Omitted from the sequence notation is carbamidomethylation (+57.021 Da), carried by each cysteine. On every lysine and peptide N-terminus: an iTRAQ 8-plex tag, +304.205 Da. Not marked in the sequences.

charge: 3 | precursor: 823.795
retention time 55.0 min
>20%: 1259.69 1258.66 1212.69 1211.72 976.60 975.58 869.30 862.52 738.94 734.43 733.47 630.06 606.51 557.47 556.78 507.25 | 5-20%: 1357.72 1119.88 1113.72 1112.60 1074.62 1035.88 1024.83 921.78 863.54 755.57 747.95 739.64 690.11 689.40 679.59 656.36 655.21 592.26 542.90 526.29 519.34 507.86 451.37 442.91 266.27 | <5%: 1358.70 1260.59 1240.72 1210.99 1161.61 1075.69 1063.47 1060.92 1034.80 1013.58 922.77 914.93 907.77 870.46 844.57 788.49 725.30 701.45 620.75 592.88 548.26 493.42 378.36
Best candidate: TLHVEEVVPSVIEPSFGLGR (99%)
Formula: C105[13C]7H181N28[15N]O33
Calculated mass: 2468.3582 Da
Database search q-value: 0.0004
Measured neutral mass: 2468.363 Da
Residues the ladder does not order: T1-L2, P14-F16, G17-L18, G19-R20
Interpreted peaks: 733.47 = y7 | 862.52 = y8 | 975.58 = y9 | 1074.62 = y10 | 1161.61 = y11 | 1258.66 = y12 | 630.06 = y12++ | 1357.72 = y13 | 679.59 = y13++ | 519.34 = b2 | 656.36 = b3 | 755.57 = b4 | 442.91 = b5++ | 1013.58 = b6 | 507.25 = b6++ | 1112.60 = b7 | 556.78 = b7++ | 1211.72 = b8 | 606.51 = b8++ | 747.95 = b11++ | 869.30 = b13++ | 1034.80 = b16++ | 1119.88 = b18++ | 1240.72 = y12-H2O | 738.94 = b11-H2O++ | 734.43 = y7 isotope | 863.54 = y8 isotope | 976.60 = y9 isotope | 1075.69 = y10 isotope | 1113.72 = b7 isotope | 1212.69 = b8 isotope | 1259.69 = y12 isotope | 1358.70 = y13 isotope

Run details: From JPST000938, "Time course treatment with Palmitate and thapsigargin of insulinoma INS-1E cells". Source species: Rattus rattus. Experimental condition: material: INS-1E insulinoma cells; strain: INS-1E. Digestion enzyme: trypsin. Instrument: LTQ Orbitrap Velos, CID. Fragments were measured at unit resolution, so match them within 0.5 m/z.